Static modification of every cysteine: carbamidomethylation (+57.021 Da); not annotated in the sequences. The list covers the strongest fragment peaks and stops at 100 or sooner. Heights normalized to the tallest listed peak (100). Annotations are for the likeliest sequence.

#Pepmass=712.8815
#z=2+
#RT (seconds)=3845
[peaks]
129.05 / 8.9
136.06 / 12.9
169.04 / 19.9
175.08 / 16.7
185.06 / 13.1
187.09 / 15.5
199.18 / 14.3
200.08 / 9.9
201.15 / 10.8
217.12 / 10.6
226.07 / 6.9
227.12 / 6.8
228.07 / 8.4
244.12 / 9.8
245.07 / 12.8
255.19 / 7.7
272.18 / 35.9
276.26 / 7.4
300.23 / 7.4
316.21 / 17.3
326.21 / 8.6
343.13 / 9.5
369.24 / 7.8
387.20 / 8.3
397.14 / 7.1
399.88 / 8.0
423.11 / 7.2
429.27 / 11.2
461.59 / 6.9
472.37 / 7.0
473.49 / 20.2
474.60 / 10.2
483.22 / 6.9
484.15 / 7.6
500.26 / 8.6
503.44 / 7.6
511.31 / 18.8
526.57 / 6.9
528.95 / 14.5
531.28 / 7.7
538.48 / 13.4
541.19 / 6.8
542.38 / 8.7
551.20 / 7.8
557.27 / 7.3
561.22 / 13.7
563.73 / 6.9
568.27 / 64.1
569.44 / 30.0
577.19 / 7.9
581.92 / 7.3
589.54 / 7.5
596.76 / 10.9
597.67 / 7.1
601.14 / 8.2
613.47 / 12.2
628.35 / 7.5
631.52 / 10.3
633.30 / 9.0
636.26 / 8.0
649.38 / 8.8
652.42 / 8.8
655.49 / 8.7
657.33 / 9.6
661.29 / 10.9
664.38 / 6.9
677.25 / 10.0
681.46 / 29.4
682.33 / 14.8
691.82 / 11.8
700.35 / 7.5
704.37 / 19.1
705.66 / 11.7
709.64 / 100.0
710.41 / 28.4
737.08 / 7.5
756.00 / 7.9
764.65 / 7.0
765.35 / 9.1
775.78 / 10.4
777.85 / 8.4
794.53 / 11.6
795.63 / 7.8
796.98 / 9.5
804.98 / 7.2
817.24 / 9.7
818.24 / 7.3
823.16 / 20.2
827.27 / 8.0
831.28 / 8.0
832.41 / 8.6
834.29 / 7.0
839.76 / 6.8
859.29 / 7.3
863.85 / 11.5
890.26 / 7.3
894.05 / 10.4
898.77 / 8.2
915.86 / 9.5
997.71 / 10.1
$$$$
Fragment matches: 175.08 y1 | 343.13 y3 | 511.31 y5 | 568.27 y6 | 681.46 y7 | 794.53 y8 | 185.06 b2 | 300.23 b3 | 429.27 b4 | 500.26 b5 | 228.07 y2-H2O | 397.14 y4-NH3 | 551.20 y6-NH3 | 664.38 y7-NH3 | 272.18 a3 | 569.44 y6 iso1 | 682.33 y7 iso1
Plausible peptides:
#1 LADEAMLIGPAPAR	secure, 98%
Formula: C62H105N17O19S
Error: -0.6 ppm
Explained intensity: 25%
Backbone bonds with an ion: 10 of 13
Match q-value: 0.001
Precursor neutral mass: 1423.748 Da

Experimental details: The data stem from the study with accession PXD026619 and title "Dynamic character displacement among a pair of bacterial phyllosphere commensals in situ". Species in the dataset: Rhizobium sp. Leaf68 and Sphingomonas sp. Leaf257. The protease here was trypsin. Tandem mass spectra were obtained on Orbitrap Fusion by means of HCD fragmentation. MS2 resolution: low (0.5 m/z tolerance).